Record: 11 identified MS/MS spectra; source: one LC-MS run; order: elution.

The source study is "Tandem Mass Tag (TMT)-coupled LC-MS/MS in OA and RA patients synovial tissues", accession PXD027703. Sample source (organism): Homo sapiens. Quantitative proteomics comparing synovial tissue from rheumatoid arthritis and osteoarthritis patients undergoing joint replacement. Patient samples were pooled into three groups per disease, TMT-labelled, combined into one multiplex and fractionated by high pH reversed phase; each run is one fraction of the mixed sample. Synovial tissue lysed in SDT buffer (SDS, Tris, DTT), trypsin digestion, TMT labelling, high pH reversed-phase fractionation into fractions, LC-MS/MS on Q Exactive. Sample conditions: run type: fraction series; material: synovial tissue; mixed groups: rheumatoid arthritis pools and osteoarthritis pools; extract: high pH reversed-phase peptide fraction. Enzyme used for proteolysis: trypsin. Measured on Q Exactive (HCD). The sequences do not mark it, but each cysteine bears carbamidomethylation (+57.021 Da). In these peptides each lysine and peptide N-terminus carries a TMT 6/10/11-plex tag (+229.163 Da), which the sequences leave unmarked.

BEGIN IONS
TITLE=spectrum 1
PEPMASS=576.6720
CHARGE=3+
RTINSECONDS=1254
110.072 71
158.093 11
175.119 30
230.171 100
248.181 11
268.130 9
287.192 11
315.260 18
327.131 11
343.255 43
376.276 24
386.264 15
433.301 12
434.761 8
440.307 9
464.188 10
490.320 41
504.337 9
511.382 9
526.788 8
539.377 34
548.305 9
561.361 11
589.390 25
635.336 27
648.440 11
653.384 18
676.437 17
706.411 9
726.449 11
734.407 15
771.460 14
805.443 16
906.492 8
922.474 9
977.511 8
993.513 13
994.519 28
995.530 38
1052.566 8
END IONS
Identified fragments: 376.276: y1 +K, 490.320: y2 +N, 589.390: y3 +V, 726.449: y4 +H, 1052.566: y7 +PND, 526.788: y7²⁺, 343.255: b1 +I, 440.307: b2 +P, 539.377: b3 +V, 676.437: b4 +H, 315.260: a1, 511.382: a3, 648.440: a4, 327.131: internal PND, 464.188: internal HPND, 110.072: Imm-H, 230.171: tag ion
Sequence: IPVHPNDHVNK
Chance of being right: 0.99
Modified residues: only the fixed ones | Calculated monoisotopic mass: 1726.9884 Da | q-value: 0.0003 | Protein match: Fumarate hydratase, mitochondrial (FH, P07954) | Taxon: Homo sapiens
Likely co-fragmented peptide: GFNSVATAR (2+), giving 175.119: y1, 548.305: b3, 635.336: b4, 734.407: b5, 805.443: b6, 906.492: b7

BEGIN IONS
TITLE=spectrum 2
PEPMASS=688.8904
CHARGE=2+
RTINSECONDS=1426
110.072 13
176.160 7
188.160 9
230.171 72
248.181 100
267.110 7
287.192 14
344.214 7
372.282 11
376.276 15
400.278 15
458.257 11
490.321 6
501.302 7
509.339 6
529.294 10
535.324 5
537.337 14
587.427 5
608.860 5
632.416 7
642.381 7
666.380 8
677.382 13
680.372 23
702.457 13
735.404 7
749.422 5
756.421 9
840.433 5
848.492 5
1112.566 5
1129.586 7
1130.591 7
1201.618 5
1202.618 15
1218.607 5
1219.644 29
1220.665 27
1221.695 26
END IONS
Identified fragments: 376.276: y1 +K, 490.321: y2 +N, 735.404: y4 +NM, 848.492: y5 +L, 344.214: b1 +N, 458.257: b2 +N, 529.294: b3 +A, 642.381: b4 +L, 756.421: b5 +N, 501.302: a3, 680.372: parent-NH3²⁺, 230.171: tag ion
Sequence: NNALNMNK
Chance of being right: 0.99
Modified residues: only the fixed ones | Calculated monoisotopic mass: 1375.7648 Da | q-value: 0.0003 | Protein match: Nebulin (NEB, P20929) | Taxon: Homo sapiens

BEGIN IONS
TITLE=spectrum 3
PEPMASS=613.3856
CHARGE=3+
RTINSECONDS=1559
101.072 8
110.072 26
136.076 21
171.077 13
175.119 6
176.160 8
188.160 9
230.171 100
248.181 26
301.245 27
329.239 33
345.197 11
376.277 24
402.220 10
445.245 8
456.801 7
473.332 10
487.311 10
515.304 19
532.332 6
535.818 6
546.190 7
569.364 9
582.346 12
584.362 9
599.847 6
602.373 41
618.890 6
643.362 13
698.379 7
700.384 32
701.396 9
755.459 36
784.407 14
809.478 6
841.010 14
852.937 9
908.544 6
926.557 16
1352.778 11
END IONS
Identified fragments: 376.277: y1 +K, 602.373: y3 +PE, 926.557: y6 +PQV, 755.459: y9²⁺ +PEK, 329.239: b1 +V, 456.801: b4²⁺ +PEK, 618.890: b7²⁺ +PQV, 487.311: y2-H2O, 584.362: y3-H2O, 908.544: y6-H2O, 301.245: a1, 809.478: internal PEKPQ, 101.072: Imm-Q, 230.171: tag ion
Sequence: VPEKPQVPEK
Chance of being right: 0.99
Modified residues: only the fixed ones | Calculated monoisotopic mass: 1837.1282 Da | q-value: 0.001 | Protein match: Titin (TTN, Q8WZ42) | Taxon: Homo sapiens

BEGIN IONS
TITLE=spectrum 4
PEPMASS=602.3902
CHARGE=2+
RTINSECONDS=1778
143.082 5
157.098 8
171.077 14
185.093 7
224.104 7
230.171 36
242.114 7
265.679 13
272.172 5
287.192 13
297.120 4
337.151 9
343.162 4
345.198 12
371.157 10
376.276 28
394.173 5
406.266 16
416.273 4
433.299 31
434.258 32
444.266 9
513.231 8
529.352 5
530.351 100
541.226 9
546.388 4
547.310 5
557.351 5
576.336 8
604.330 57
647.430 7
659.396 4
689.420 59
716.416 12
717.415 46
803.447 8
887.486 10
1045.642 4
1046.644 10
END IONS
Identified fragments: 376.276: y1 +K, 647.430: y4 +TGL, 345.198: b1 +D, 444.266: b2 +V, 557.351: b3 +I, 416.273: a2, 529.352: a3, 230.171: tag ion
Sequence: DVITGLK
Chance of being right: 0.90
Modified residues: only the fixed ones | Calculated monoisotopic mass: 1202.7640 Da | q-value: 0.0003

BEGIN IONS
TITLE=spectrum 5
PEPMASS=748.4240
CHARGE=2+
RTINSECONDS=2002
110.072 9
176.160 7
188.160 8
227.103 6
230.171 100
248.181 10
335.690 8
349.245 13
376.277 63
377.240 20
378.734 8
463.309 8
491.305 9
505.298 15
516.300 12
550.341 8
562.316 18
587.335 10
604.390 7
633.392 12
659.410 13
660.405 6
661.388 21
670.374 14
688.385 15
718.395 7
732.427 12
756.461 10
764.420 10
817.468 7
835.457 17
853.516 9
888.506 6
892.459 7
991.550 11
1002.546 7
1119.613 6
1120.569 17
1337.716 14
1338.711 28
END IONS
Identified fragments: 376.277: y1 +K, 491.305: y2 +D, 604.390: y3 +L, 764.420: y4 +C, 835.457: y5 +A, 991.550: y7 +GV, 1119.613: y8 +Q, 377.240: b1 +F, 505.298: b2 +Q, 562.316: b3 +G, 661.388: b4 +V, 732.427: b5 +A, 892.459: b6 +C, 1120.569: b8 +LD, 349.245: a1, 633.392: a4, 230.171: tag ion
Sequence: FQGVACLDK
Chance of being right: 0.99
Modified residues: only the fixed ones | Calculated monoisotopic mass: 1494.8270 Da | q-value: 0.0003 | Protein match: Myeloid cell nuclear differentiation antigen (MNDA, P41218) | Taxon: Homo sapiens

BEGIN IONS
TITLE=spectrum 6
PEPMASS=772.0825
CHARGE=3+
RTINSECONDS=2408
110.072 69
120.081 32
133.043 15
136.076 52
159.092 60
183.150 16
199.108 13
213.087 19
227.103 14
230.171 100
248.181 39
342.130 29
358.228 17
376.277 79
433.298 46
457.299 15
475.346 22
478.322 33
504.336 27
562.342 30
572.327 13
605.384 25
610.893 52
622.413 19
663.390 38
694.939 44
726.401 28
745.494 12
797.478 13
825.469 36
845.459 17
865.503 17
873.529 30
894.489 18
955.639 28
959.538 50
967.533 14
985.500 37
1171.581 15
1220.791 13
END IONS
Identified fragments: 376.277: y1 +K, 433.298: y2 +G, 504.336: y3 +A, 605.384: y4 +T, 959.538: y7 +PEQ, 572.327: b4, 726.401: b6 +PG, 825.469: b7 +V, 985.500: b8 +C, 1171.581: b9 +W, 845.459: y6-NH3, 797.478: a7, 133.043: Imm-C(cam), 159.092: Imm-W, 230.171: tag ion
Sequence: VGEGPGVCWLAPEQTAGK
Chance of being right: 0.99
Modified residues: only the fixed ones | Calculated monoisotopic mass: 2313.2193 Da | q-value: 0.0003 | Protein match: Aminopeptidase B (RNPEP, Q9H4A4) | Taxon: Homo sapiens

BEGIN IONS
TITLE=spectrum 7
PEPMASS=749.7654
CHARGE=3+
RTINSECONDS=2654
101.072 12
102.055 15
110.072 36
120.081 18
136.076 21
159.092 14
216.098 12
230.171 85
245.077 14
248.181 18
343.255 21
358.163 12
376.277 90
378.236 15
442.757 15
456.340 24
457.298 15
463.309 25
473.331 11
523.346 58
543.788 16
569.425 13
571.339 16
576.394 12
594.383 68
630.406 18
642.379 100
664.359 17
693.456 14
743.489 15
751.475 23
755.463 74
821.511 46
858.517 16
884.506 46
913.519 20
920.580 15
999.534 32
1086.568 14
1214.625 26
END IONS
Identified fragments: 376.277: y1 +K, 523.346: y2 +F, 594.383: y3 +A, 693.456: y4 +V, 821.511: y6 +AG, 920.580: y7 +V, 457.298: b2 +VQ, 571.339: b4 +GG, 642.379: b5 +A, 755.463: b6 +L, 884.506: b7 +E, 999.534: b8 +D, 1086.568: b9 +S, 1214.625: b10 +Q, 216.098: internal SQ, 245.077: internal ED, 358.163: internal LED, 101.072: Imm-Q, 102.055: Imm-E, 120.081: Imm-F, 230.171: tag ion
Sequence: VQGGALEDSQLVAGVAFK
Chance of being right: 0.99
Modified residues: only the fixed ones | Calculated monoisotopic mass: 2246.2676 Da | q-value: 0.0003 | Protein match: T-complex protein 1 subunit eta (CCT7, Q99832) | Taxon: Homo sapiens

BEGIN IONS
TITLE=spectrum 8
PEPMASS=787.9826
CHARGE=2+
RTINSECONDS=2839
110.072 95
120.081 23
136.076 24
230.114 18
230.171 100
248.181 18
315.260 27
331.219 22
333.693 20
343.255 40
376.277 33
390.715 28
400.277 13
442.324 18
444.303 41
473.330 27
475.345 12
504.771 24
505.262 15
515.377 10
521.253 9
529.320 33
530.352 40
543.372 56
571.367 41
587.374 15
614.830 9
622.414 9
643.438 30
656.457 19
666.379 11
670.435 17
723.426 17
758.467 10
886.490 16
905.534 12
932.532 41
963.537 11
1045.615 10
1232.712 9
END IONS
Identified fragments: 376.277: y1 +K, 473.330: y2 +P, 530.352: y3 +G, 643.438: y4 +I, 758.467: y5 +D, 905.534: y6 +F, 1232.712: y9 +VEV, 343.255: b1 +I, 442.324: b2 +V, 571.367: b3 +E, 670.435: b4 +V, 932.532: b6 +FD, 1045.615: b7 +I, 315.260: a1, 543.372: a3, 120.081: Imm-F, 230.171: tag ion
Sequence: IVEVFDIGPK
Chance of being right: 0.99
Modified residues: only the fixed ones | Calculated monoisotopic mass: 1573.9485 Da | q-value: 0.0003 | Protein match: Collagen alpha-1(XII) chain (COL12A1, Q99715) | Taxon: Homo sapiens

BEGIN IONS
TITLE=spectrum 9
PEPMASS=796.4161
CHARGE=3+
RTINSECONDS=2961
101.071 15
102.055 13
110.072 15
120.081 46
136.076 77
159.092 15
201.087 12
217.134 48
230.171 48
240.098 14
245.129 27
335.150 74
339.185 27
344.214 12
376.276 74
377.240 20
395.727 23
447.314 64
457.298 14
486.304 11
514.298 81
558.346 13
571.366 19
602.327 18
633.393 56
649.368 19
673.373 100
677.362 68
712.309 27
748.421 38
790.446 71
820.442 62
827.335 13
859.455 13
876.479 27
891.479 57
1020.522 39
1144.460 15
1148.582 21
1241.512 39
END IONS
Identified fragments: 376.276: y1 +K, 447.314: y2 +A, 633.393: y3 +W, 748.421: y4 +D, 876.479: y5 +Q, 344.214: b1 +N, 457.298: b2 +L, 558.346: b3 +T, 673.373: b4 +D, 820.442: b5 +F, 891.479: b6 +A, 1020.522: b7 +E, 1148.582: b8 +Q, 859.455: y5-NH3, 201.087: internal AE, 101.071: Imm-Q, 102.055: Imm-E, 120.081: Imm-F, 136.076: Imm-Y, 159.092: Imm-W, 230.171: tag ion
Sequence: NLTDFAEQYSIQDWAK
Chance of being right: 0.99
Modified residues: only the fixed ones | Calculated monoisotopic mass: 2386.2211 Da | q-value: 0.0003 | Protein match: Apolipoprotein B-100 (APOB, P04114) | Taxon: Homo sapiens

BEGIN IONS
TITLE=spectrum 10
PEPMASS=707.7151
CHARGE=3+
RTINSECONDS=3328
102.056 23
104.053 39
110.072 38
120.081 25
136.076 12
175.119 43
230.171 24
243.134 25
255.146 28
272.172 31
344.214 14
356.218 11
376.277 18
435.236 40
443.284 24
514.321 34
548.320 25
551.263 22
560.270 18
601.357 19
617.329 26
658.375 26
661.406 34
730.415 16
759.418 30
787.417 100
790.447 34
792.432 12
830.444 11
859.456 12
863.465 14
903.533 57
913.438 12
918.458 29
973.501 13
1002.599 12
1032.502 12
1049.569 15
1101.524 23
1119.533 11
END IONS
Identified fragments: 175.119: y1 +R, 272.172: y2 +P, 435.236: y3 +Y, 548.320: y4 +L, 661.406: y5 +I, 790.447: y6 +E, 903.533: y7 +L, 1002.599: y8 +V, 344.214: b1 +N, 443.284: b2 +V, 514.321: b3 +A, 601.357: b4 +S, 658.375: b5 +G, 787.417: b6 +E, 918.458: b7 +M, 1032.502: b8 +N, 1119.533: b9 +S, 255.146: y2-NH3, 1101.524: b9-H2O, 759.418: a6, 243.134: internal LE, 356.218: internal LEI, 102.056: Imm-E, 104.053: Imm-M, 136.076: Imm-Y, 230.171: tag ion
Sequence: NVASGEMNSVLEILYPR
Chance of being right: 0.99
Modified residues: only the fixed ones | Calculated monoisotopic mass: 2120.1139 Da | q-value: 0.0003 | Protein match: Cartilage acidic protein 1 (CRTAC1, Q9NQ79) | Taxon: Homo sapiens

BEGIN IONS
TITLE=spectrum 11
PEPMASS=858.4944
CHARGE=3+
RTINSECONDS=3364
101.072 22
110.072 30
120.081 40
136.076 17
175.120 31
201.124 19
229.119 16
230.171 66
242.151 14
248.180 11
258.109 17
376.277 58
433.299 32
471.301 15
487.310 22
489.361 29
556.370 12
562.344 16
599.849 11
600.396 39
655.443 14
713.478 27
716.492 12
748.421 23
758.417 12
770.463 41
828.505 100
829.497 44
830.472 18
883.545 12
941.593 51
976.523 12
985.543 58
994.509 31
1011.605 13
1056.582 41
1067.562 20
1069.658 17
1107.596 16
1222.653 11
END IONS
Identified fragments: 175.120: y1 +R, 1222.653: y10, 556.370: b3 +VNI, 655.443: b4 +V, 770.463: b5 +D, 883.545: b6 +L, 1011.605: b7 +Q, 101.072: Imm-Q, 110.072: Imm-H, 230.171: tag ion
Sequence: VNIVDLQQVINVDLIHIENR
Chance of being right: 0.90
Modified residues: only the fixed ones | Calculated monoisotopic mass: 2572.4540 Da | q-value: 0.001 | Protein match: E3 UFM1-protein ligase 1 (UFL1, O94874) | Taxon: Homo sapiens